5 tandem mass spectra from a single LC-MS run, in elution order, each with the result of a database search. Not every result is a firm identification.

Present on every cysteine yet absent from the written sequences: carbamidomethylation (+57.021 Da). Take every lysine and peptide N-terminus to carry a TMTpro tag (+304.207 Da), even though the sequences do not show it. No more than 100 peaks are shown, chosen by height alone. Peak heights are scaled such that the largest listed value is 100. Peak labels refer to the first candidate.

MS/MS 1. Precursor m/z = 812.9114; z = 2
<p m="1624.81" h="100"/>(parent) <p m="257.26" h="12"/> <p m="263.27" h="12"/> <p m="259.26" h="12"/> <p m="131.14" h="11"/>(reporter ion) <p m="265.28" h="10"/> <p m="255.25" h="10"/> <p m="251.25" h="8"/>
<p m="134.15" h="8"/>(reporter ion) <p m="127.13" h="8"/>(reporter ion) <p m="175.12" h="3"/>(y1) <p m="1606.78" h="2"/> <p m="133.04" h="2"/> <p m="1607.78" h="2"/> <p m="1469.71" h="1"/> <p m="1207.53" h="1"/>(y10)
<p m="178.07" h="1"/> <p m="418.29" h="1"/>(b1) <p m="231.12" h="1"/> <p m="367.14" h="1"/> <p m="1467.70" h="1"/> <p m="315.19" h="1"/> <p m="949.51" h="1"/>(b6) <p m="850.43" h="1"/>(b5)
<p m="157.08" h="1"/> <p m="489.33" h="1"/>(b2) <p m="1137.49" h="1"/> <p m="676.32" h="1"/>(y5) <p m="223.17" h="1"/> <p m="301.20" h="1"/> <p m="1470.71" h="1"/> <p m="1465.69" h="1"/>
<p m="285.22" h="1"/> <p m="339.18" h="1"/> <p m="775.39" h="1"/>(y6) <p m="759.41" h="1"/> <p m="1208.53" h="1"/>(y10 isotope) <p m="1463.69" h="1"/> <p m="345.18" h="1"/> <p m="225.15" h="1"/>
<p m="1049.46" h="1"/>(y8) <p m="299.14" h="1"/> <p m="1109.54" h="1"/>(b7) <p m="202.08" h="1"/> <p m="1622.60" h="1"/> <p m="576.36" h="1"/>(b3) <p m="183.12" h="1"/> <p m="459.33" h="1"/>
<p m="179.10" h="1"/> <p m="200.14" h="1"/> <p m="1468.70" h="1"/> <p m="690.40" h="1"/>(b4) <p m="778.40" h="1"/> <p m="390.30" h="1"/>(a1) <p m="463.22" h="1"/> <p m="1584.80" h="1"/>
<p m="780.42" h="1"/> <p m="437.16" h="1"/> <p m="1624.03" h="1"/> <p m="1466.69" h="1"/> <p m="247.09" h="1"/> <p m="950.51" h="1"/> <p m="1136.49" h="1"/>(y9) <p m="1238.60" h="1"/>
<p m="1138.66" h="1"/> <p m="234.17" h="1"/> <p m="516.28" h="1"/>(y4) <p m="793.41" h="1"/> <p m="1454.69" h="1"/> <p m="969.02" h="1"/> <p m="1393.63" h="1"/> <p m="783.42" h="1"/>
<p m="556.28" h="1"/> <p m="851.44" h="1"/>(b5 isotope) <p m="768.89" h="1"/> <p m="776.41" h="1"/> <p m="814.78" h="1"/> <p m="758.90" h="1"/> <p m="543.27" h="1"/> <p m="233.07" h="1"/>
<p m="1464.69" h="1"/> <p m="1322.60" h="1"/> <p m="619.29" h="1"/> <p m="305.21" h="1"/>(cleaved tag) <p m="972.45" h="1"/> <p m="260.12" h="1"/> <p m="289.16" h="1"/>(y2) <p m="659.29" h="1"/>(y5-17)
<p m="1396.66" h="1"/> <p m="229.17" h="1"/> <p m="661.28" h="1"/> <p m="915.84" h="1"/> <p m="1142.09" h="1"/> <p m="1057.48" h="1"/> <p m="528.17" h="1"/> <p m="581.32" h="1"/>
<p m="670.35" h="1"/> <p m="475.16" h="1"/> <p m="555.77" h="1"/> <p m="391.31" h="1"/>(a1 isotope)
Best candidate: LASNCVCQVNR, 60%

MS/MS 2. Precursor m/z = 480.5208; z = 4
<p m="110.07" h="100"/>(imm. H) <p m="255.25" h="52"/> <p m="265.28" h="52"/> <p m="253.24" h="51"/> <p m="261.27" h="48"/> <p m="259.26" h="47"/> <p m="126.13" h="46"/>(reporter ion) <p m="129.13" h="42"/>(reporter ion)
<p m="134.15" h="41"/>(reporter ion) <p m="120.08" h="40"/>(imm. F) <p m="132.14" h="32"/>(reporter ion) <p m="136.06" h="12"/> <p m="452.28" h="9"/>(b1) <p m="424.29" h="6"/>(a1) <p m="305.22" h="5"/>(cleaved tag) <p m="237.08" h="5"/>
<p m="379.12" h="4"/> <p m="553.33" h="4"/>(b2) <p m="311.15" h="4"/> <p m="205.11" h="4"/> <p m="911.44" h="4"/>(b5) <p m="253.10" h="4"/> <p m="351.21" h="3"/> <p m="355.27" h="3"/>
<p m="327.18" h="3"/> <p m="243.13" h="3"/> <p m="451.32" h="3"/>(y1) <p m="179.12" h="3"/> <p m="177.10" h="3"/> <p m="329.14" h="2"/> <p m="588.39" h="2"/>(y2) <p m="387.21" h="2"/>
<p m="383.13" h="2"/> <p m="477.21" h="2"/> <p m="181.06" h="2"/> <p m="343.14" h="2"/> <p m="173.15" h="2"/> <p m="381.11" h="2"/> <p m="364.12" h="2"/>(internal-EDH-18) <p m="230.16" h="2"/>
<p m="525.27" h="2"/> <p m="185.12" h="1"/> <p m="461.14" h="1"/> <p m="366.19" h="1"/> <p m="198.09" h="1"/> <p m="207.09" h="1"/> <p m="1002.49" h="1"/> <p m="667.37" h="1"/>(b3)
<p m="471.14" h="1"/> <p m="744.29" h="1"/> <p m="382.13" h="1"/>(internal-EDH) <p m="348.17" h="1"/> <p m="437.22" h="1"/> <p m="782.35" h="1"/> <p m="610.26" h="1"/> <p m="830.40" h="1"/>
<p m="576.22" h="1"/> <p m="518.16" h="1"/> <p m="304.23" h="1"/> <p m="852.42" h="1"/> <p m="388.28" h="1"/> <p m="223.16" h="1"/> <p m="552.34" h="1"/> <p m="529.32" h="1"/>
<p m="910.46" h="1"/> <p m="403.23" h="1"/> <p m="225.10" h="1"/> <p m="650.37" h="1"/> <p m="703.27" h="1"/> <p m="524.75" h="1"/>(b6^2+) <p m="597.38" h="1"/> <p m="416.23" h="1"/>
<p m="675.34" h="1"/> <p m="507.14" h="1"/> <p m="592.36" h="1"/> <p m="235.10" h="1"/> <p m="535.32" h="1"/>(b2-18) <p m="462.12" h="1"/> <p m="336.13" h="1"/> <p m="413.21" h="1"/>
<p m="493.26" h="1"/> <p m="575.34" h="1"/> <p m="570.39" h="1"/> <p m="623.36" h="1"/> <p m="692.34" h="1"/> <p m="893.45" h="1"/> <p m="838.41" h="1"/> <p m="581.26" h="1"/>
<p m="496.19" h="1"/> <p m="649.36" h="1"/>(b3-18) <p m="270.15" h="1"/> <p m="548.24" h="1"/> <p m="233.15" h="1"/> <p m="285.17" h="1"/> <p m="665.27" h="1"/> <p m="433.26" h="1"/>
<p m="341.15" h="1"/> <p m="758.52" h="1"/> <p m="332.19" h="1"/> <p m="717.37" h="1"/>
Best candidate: FTNEDHLAVHK, 98%

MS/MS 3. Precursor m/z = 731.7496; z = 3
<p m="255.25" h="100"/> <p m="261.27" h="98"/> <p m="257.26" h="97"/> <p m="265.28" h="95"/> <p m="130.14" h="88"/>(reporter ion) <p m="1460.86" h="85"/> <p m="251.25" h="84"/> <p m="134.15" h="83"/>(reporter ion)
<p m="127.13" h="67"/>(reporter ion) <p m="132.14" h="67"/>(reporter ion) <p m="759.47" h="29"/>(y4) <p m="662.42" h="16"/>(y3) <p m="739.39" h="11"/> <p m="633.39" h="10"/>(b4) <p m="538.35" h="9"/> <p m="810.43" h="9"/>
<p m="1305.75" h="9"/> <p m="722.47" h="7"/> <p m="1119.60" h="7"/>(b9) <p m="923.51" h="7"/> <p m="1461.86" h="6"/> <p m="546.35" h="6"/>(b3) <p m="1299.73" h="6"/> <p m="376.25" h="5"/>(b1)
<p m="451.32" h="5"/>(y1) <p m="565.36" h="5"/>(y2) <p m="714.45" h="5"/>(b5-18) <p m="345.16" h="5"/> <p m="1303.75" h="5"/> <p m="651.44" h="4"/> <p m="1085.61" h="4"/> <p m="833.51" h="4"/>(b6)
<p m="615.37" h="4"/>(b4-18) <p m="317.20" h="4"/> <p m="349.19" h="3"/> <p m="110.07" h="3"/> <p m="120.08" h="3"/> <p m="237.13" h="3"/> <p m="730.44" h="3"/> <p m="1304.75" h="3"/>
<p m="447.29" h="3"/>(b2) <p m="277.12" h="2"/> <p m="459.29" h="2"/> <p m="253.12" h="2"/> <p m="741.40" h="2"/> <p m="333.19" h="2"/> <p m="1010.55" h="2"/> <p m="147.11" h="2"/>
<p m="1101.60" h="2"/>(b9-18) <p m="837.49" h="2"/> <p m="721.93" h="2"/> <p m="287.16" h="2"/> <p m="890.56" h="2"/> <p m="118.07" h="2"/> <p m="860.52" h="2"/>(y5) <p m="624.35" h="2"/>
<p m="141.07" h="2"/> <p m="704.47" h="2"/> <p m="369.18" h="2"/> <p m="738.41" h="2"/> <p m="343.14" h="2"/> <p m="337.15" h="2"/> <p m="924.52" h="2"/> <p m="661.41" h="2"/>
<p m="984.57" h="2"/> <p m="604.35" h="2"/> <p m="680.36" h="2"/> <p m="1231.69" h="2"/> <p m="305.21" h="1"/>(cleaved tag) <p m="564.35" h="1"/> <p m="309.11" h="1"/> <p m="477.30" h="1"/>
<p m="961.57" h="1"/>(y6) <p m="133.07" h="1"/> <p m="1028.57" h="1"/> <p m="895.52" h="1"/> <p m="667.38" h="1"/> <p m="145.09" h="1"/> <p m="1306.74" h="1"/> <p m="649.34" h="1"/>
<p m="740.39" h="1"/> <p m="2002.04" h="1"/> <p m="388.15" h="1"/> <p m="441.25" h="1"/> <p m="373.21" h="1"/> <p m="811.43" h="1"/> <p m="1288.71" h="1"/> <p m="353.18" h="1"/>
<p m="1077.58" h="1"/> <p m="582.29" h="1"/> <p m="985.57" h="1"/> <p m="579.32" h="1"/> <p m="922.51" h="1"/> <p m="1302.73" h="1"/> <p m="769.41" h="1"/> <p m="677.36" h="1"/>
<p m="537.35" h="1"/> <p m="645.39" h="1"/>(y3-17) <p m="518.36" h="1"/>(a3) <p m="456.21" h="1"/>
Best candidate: AAVSVTGNDITTPPNK, 90%
Likely interfering peptide: ATFDAISK (2+, m/z 730.93): b2 477.30, y2 538.35, y3 651.44, b4 739.39, b5 810.43, b6 923.51, y6 984.57, b7 1010.55, y7 1085.61

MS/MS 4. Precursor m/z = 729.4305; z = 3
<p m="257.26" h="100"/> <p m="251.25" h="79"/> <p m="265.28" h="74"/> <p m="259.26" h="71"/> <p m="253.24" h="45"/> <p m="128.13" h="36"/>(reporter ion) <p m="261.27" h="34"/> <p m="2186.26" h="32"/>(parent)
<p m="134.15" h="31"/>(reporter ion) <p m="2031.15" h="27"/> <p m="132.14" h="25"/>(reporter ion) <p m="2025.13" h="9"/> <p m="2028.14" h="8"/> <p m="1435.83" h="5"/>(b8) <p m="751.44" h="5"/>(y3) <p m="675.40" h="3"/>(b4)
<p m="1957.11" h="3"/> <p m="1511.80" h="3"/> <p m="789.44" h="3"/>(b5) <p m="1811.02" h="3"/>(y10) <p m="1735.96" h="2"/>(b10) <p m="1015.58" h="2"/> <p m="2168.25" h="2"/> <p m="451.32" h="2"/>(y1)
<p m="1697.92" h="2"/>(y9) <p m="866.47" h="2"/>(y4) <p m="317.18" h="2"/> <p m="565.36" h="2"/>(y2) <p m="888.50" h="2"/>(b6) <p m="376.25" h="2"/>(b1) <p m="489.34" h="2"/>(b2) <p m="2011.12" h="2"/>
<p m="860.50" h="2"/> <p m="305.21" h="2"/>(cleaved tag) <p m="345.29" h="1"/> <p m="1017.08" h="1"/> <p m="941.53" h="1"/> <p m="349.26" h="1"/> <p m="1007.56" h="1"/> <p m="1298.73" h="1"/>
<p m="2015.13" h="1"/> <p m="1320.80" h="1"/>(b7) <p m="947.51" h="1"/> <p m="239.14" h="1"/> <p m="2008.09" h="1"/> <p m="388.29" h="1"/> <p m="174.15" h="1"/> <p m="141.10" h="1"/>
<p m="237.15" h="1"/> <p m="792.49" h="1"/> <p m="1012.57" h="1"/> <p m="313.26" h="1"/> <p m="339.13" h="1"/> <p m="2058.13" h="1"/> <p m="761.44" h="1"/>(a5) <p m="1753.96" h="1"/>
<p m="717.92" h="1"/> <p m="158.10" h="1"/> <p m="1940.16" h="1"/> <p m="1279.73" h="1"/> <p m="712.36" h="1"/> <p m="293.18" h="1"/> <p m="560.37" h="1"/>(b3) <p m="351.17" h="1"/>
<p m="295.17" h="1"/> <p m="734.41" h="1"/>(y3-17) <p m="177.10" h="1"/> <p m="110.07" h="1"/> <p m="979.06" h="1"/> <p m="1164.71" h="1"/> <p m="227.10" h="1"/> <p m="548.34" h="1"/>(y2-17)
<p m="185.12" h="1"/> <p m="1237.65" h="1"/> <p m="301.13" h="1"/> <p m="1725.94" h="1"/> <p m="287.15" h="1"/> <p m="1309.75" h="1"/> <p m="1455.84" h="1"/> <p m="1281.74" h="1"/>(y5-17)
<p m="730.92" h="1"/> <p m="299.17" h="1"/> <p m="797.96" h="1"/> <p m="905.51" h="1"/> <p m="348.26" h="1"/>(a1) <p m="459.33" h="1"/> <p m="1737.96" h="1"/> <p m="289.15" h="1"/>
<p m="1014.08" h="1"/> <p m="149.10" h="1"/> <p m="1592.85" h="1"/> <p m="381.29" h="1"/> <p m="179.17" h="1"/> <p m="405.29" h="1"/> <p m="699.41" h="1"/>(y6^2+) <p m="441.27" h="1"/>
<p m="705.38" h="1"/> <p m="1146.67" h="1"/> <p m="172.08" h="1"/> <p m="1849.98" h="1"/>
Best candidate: AIADNVKDWNK, 90%

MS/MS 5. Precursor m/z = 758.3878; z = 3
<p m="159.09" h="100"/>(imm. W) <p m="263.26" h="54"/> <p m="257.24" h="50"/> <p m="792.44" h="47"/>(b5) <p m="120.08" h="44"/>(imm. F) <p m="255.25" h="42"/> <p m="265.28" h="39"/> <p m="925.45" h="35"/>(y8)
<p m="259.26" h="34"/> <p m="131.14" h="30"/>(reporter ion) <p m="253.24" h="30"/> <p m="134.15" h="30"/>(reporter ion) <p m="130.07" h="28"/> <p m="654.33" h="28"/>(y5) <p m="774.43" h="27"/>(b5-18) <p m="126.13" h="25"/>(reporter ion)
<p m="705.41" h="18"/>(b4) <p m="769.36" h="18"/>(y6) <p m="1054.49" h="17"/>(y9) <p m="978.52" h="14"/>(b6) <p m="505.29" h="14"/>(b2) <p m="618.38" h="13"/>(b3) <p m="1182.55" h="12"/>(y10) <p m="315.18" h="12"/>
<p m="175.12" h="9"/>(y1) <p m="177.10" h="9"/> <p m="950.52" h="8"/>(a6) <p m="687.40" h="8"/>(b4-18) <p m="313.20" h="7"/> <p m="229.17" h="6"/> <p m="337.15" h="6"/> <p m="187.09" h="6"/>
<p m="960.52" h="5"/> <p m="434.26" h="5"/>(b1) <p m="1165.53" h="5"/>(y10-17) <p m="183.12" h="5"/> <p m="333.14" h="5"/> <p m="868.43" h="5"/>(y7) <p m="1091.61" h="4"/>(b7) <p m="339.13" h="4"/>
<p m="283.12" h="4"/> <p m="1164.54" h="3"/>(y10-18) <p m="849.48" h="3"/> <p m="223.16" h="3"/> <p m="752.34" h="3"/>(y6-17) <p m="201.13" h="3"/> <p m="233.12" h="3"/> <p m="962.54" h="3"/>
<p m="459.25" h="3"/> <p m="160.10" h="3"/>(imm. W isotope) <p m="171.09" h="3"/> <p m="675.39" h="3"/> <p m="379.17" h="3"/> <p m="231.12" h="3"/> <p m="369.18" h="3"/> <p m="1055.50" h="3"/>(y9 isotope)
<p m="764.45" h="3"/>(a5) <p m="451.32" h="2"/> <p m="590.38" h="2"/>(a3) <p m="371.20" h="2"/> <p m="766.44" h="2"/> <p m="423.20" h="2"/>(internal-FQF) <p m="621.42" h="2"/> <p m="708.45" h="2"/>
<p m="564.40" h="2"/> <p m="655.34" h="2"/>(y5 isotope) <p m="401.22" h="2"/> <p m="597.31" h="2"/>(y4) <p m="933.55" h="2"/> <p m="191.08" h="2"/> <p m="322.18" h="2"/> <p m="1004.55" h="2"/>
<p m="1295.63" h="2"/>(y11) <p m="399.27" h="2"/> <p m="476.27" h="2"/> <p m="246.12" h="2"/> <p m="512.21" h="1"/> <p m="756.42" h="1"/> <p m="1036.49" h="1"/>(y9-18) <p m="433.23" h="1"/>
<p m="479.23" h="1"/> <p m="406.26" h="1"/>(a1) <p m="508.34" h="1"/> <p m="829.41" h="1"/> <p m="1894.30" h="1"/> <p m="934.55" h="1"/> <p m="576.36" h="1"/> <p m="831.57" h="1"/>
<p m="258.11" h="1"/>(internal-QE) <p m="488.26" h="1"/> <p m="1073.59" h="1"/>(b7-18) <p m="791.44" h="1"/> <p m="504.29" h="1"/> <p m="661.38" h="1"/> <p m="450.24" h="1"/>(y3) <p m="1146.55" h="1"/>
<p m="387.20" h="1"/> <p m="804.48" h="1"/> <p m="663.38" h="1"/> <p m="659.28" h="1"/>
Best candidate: EALSSWLQEGVDGFQFR, 99%

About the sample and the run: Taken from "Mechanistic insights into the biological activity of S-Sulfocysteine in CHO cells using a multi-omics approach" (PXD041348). The sample was obtained from Cricetulus griseus. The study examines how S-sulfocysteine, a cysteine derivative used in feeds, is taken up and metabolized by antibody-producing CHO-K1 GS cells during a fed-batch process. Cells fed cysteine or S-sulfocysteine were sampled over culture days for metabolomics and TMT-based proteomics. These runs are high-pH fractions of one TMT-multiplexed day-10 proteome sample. Recorded for this sample: run type: fraction series; strain: CHO-K1 GS; material: cells; extract: tryptic peptides, high pH reversed-phase fraction; fraction: fraction 3. Enzymatic digestion was performed using trypsin. Note that the instrument was timsTOF Pro.